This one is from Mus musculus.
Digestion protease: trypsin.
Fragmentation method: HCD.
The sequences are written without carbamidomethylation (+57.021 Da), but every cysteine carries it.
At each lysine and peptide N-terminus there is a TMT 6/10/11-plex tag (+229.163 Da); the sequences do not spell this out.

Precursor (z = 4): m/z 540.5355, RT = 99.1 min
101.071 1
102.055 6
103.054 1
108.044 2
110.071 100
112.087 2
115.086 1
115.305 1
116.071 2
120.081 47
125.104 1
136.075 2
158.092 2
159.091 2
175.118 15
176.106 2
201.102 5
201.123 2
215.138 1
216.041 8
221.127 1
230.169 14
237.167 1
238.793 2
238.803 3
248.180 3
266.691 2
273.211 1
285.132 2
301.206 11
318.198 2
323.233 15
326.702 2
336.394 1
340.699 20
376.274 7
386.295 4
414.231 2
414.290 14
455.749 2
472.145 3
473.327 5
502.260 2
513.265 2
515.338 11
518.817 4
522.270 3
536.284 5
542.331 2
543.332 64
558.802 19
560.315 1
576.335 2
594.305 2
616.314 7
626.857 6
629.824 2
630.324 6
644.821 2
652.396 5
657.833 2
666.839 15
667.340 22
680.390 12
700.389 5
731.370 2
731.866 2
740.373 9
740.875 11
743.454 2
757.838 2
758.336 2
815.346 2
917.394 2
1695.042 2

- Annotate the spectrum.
  102.055: imm E, 110.071: imm H, 112.087: imm R-NH3, 120.081: imm F, 136.075: imm Y, 158.092: y1-NH3, 175.118: y1, 216.041: imm Y(ph), 230.169: tag ion, 266.691: y2(2+), 273.211: a1, 285.132: int. HF, 301.206: b1, 323.233: y3(2+), 340.699: b4(2+), 386.295: a2, 414.231: b5(2+), 414.290: b2, 455.749: b6-H2O(2+), 472.145: int. DLY(ph), 502.260: y5(2+), 513.265: b7-H2O(2+), 515.338: a3, 522.270: b7(2+), 536.284: prec-NH3(4+), 543.332: b3, 558.802: y6(2+), 616.314: y7(2+), 652.396: a4, 657.833: y8-H2O(2+), 666.839: y8(2+), 667.340: y8(2+) 13C, 680.390: b4, 731.370: y9-H2O(2+), 731.866: y9-NH3(2+), 740.373: y9(2+), 740.875: y9(2+) 13C, 743.454: y4-NH3, 757.838: b10(2+), 758.336: b10(2+) 13C

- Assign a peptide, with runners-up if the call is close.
  ALEHFTDLY(ph)DIKR
Posterior probability: 99%

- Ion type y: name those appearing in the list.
  y1, y2, y3, y5, y6, y7, y8 and y9.

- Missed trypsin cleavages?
  1, namely after K12.

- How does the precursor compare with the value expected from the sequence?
  The calculated m/z is 540.5380, so the error is -4.7 ppm.

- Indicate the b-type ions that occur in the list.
  b1, b2, b3, b4, b5, b7 and b10.